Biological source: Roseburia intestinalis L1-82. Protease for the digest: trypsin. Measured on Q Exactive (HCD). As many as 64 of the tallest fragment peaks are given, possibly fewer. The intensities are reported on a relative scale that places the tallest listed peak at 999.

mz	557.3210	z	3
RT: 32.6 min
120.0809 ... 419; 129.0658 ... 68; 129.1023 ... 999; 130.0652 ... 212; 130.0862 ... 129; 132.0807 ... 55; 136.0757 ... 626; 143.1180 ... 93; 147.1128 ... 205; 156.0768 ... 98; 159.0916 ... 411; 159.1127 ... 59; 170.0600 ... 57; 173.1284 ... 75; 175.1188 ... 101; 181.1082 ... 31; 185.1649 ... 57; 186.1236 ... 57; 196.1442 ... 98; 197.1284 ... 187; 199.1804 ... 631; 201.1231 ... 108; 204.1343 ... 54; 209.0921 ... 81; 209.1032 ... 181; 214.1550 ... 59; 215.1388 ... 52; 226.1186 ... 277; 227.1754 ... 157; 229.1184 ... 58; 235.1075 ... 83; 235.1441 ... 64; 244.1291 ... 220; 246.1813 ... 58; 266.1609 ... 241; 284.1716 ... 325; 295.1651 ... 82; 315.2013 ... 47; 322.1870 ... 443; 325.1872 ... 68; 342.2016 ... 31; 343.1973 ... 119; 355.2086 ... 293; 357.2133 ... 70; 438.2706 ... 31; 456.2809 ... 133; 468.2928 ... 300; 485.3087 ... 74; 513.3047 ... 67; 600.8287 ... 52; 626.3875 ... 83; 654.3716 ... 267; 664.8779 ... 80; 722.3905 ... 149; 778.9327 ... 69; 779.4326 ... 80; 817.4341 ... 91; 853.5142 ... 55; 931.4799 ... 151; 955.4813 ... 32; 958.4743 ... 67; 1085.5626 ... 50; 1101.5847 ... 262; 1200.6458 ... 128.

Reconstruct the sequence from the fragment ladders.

A neutral mass of 1668.941 Da follows from the precursor at m/z 557.3210 with charge 3+.

The y series is read from the C-terminus and starts from water plus a proton (19.018):
y1 147.1128: +128.0950 = K
y2 284.1716: +137.0588 = H
y3 355.2086: +71.0370 = A
y4 468.2928: +113.0842 = L/I
y5 654.3716: +186.0788 = W
y6 817.4341: +163.0625 = Y
y7 931.4799: +114.0458 = N
y9 1101.5847: +170.1048 = a gap (could be A + V, or G + L/I, in either order)
y10 1200.6458: +99.0611 = V
MH+ - last y ion: 469.30 = an unread stretch

With a proton (1.007) as the starting point, the b ladder from the N-terminus reads:
b2 227.1754: +226.1681 = possibly L/I + L/I
b3 342.2016: +115.0262 = D
b ion 626.3875: +284.1859 = a gap (could be K + R, in either order)
b ion 853.5142: +227.1267 = a gap (could be A + R, or L/I + N, or Q + V, in either order)

Given the precursor mass, the b ion at 342.2016 and the y ion at 1200.6458 break bonds that are 128.11 apart: K
Given the precursor mass, the b ion at 626.3875 and the y ion at 1101.5847 break bonds that are 57.02 apart: G
Given the precursor mass, the b ion at 626.3875 and the y ion at 931.4799 break bonds that are 113.09 apart: L/I

Putting the steps together: <226.1681>DKVGLNYWLAHK. This is not a full sequence. L = Leu or Ile.

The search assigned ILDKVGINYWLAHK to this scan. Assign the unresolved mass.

Gap 226.1681 -> IL (226.168)
Total: 1668.935 Da calculated, 1668.941 Da from the precursor.

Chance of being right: 0.99
Explained peaks: 129.1023 y_1-H2O, 199.1804 a_2, 136.0757 imm(Y), 322.1870 int(LAH), 159.0916 imm(W), 284.1716 y_2, 468.2928 y_4, 355.2086 y_3, 654.3716 y_5, 1101.5847 y_9, 266.1609 y_2-H2O, 244.1291 int(DK), 147.1128 y_1, 209.1032 int(AH), 227.1754 b_2, 931.4799 y_7, 722.3905 y_12 2+, 456.2809 int(LDKV), 130.0862 y_1-NH3, 1200.6458 y_10, 343.1973 int(DKV), 201.1231 int(LD-CO), 817.4341 y_6, 626.3875 b_6, 664.8779 y_11 2+, 779.4326 y_13 2+ isotope, 357.2133 int(LDK), 778.9327 y_13 2+, 229.1184 int(LD), 853.5142 b_8, 600.8287 y_10 2+, 181.1082 int(AH-CO), 342.2016 b_3